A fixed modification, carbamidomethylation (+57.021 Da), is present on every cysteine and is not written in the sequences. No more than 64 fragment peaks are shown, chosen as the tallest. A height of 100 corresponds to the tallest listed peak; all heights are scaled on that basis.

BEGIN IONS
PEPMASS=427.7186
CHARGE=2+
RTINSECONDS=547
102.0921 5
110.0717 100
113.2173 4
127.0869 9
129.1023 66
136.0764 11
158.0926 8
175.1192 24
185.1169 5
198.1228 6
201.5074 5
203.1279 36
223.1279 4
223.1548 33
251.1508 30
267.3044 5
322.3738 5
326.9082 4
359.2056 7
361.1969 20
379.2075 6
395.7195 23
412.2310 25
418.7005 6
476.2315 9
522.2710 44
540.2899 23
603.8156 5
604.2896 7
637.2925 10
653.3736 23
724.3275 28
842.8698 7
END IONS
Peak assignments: imm. H = 110.0717 | y1-NH3 = 158.0926 | y1 = 175.1192 | a2 = 223.1548 | b2 = 251.1508 | b3-H2O = 361.1969 | b3 = 379.2075 | precursor-CH4SO++ = 395.7195 | y4-CH4SO = 412.2310 | y4 = 476.2315 | y5-CH4SO = 540.2899 | y5 = 604.2896 | y6-CH4SO = 653.3736
ID: HLQPGM(ox)R (55%) or HLQP(ox)GMR (30%)
Localization is not certain.

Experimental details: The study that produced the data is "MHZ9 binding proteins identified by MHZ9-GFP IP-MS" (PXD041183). The material is from Oryza sativa. Sample details: material: etiolated seedlings; treatment: ethylene; dose: 10 μL/L; time: 8 h ethylene, 2-day-old seedlings; extract: GFP-Trap immunoprecipitation. The peptides result from digestion with trypsin. The instrument was Q Exactive.